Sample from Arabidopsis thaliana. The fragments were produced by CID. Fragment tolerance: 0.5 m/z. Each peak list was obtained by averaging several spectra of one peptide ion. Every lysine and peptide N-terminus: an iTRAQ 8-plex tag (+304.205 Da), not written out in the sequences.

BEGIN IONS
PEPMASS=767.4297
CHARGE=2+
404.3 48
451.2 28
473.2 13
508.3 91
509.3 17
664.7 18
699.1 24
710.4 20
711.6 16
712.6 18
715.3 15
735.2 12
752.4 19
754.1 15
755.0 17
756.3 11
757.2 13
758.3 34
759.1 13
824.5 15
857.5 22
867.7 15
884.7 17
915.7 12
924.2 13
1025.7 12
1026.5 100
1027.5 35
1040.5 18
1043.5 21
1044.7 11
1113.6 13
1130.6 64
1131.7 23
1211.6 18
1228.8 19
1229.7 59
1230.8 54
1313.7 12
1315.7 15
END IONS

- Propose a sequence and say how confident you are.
  VSWFSDGK
Certainty: 99%

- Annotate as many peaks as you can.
  m/z 404.3: b1+
m/z 451.2: y1+
m/z 473.2: b2-H2O+
m/z 508.3: y2+
m/z 509.3: y2+ 13C
m/z 710.4: y4+
m/z 758.3: precursor-H2O++
m/z 824.5: b4+
m/z 857.5: y5+
m/z 1026.5: b6+
m/z 1027.5: b6+ 13C
m/z 1043.5: y6+
m/z 1113.6: y7-NH3+
m/z 1130.6: y7+
m/z 1131.7: y7+ 13C

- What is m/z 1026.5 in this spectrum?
  What appears at m/z 1026.5 is b6+, namely the first 6 residues (VSWFSD), charge 1+.